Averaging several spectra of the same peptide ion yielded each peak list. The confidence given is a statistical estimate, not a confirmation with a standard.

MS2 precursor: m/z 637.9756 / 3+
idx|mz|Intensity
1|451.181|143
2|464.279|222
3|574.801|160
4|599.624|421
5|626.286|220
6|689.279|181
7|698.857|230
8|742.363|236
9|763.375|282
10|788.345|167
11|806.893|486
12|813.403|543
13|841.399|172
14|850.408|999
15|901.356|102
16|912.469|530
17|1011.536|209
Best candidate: DPSSETFHVVAYDFGIK 99%
Modifications: none
Theoretical neutral mass: 1910.9050 Da
Peak identities:
850.408 → y15^2
813.403 → y7
912.469 → y8
806.893 → y14^2
599.624 → y16^3
763.375 → y13^2
742.363 → y6
698.857 → y12^2
464.279 → y4
1011.536 → y9
841.399 → y15-H2O^2
574.801 → y10^2
451.181 → b8^2
901.356 → b8

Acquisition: The sample derives from Zea mays. Fragmentation used: CID.